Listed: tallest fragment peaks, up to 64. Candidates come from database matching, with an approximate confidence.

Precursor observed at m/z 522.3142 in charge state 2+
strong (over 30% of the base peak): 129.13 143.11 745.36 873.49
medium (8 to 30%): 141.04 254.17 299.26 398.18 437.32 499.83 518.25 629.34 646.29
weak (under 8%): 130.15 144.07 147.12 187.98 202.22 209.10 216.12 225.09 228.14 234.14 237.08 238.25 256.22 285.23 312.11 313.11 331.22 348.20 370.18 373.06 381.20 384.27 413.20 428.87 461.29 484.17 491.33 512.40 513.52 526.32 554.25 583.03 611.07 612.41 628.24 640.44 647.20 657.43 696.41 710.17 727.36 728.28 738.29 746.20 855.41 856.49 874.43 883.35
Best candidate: VKAVNAAGVSK
Reliability: likely
Competing matches: VKANLNAVSK (long shot)
Another sequence also explains some of the peaks.
Observed mass: 1042.614 Da
Explained peaks, taking the likeliest candidate: y1-H2O = 129.13; y1 = 147.12; y2-H2O = 216.12; b2 = 228.14; y2 = 234.14; b3 = 299.26; a4 = 370.18; b4 = 398.18; y5 = 461.29; y7-H2O = 628.24; y7-NH3 = 629.34; y7 = 646.29; y7 isotope = 647.20; y8-H2O = 727.36; y8-NH3 = 728.28; y8 = 745.36; y8 isotope = 746.20

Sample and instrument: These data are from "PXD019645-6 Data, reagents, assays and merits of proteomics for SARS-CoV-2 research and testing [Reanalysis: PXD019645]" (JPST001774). Enzyme: trypsin. The mass spectrometer was Orbitrap Fusion Lumos. Fragment tolerance: 0.5 m/z.